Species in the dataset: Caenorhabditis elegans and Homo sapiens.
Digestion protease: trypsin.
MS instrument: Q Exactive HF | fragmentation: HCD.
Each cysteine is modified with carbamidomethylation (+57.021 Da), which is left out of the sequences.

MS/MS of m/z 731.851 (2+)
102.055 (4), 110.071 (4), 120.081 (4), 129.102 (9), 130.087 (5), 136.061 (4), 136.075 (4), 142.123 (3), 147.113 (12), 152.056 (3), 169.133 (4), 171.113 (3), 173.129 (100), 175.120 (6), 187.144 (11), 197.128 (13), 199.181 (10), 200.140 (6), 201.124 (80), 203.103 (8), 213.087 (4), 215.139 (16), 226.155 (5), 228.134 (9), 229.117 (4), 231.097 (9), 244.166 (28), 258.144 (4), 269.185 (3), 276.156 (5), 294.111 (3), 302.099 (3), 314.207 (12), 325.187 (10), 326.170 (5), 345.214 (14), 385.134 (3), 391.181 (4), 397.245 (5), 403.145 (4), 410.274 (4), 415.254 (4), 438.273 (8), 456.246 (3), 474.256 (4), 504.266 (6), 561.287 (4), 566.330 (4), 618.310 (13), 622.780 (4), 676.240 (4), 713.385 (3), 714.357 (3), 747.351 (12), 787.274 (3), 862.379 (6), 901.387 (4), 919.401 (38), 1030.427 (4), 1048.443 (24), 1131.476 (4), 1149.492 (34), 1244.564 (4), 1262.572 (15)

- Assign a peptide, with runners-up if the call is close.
  SILTEGDEGSETPK [0.99]

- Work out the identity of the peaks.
    102.06 imm(E)
  129.10 y1-18
  130.09 y1-17
  147.11 y1
  173.13 a2
  187.14 int LT-28
  197.13 int LT-18
  201.12 b2
  203.10 int TE-28
  213.09 int TE-18
  215.14 int LT
  226.16 y2-18
  231.10 int TE
  244.17 y2
  302.10 int EGD
  314.21 b3
  345.21 y3
  397.25 b4-18
  403.15 int TEGD
  415.25 b4
  456.25 y4-18
  474.26 y4
  561.29 y5
  618.31 y6
  622.78 y12-18^2
  747.35 y7
  862.38 y8
  901.39 y9-18
  919.40 y9
  1030.43 y10-18
  1048.44 y10
  1131.48 y11-18
  1149.49 y11
  1244.56 y12-18
  1262.57 y12